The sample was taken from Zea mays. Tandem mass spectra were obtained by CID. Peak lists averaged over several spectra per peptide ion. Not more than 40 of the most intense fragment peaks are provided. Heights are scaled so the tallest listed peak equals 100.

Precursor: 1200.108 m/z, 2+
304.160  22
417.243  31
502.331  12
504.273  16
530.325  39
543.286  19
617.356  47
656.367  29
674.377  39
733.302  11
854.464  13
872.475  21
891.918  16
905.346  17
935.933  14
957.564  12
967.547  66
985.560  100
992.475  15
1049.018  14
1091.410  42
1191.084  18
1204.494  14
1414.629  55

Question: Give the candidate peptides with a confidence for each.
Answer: GFVILSGPTIPIIGEGDEEANDR
Posterior probability: 99%

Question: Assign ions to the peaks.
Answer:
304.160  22 [b3]
417.243  31 [b4]
502.331  12 [a5]
504.273  16 [?]
530.325  39 [b5]
543.286  19 [?]
617.356  47 [b6]
656.367  29 [b7-H2O]
674.377  39 [b7]
733.302  11 [y6]
854.464  13 [b9-H2O]
872.475  21 [b9]
891.918  16 [y17^2+]
905.346  17 [y8]
935.933  14 [?]
957.564  12 [a10]
967.547  66 [b10-H2O]
985.560  100 [b10]
992.475  15 [?]
1049.018  14 [?]
1091.410  42 [y10]
1191.084  18 [prec-H2O^2+]
1204.494  14 [y11]
1414.629  55 [y13]